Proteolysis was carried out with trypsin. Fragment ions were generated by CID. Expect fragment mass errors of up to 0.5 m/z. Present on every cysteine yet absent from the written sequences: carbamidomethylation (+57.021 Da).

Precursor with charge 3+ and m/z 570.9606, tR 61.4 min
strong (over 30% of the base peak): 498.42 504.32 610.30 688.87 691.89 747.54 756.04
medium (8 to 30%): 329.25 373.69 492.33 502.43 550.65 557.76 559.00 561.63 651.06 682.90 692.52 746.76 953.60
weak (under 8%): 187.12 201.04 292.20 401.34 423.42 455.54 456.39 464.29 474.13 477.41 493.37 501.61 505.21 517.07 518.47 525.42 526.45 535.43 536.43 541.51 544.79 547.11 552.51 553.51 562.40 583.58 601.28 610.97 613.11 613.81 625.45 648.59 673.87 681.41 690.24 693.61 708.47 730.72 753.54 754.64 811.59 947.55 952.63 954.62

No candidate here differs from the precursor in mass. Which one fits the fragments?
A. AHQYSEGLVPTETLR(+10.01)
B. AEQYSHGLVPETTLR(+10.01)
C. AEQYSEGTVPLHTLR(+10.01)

Best fit: C

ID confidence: 99%
Annotated peaks: 746.76: y6; 423.42: y7^2; 502.43: y9^2; 610.30: y11^2; 691.89: y12^2; 756.04: y13^2; 504.32: y13^3; 201.04: b2; 329.25: b3; 492.33: b4; 708.47: b6; 518.47: y4-H2O; 682.90: y12-H2O^2; 493.37: b4 M+1